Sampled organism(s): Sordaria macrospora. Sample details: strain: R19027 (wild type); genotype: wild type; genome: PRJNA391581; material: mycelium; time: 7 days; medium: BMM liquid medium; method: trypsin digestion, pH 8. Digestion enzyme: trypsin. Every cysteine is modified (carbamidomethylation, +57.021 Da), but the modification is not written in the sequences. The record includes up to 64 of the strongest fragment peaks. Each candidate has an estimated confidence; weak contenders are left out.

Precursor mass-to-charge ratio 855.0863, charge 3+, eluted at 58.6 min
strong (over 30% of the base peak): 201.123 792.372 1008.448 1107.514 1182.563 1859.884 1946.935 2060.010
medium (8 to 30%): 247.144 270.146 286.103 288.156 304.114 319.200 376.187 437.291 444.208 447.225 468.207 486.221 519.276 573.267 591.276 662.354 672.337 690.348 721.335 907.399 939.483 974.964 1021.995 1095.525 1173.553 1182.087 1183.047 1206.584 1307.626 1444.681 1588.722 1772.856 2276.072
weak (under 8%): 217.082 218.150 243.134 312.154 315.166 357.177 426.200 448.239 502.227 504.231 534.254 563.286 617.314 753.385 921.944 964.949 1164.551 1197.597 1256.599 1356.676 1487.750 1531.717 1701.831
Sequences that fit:
#1 SLSSELSSALGSHTVVTDASDAETAK (near certain)
Bond coverage: 21 of 25; Protein match: Kinesin motor domain-containing protein (SMACR_04212, A0A8S8ZIR7); Residues the ladder does not order: S1-L2, S4-E5, S20-D21, A25-K26
Matched peaks: 1946.935: y20 | 1008.448: y10 | 1107.514: y11 | 2060.010: y21 | 201.123: b2 | 1859.884: y19 | 792.372: y8 | 1206.584: y12 | 2276.072: y23 | 519.276: y5 | 907.399: y9 | 486.221: b5-H2O | 1588.722: y16 | 319.200: y3 | 1307.626: y13 | 286.103: int SSE-H2O | 1772.856: y18 | 1173.553: b24++ | 288.156: b3 | 1021.995: y21-NH3++ | 721.335: y7 | 1444.681: y14 | 270.146: b3-H2O | 304.114: int SSE | 1701.831: y17 | 964.949: y20-H2O++ | 217.082: int SE | 921.944: b19++ | 357.177: b4-H2O | 243.134: int EL | 448.239: y4 | 1256.599: b13 | 1164.551: b24-H2O++ | 218.150: y2 | 504.231: b5 | 1531.717: y15 | 617.314: b6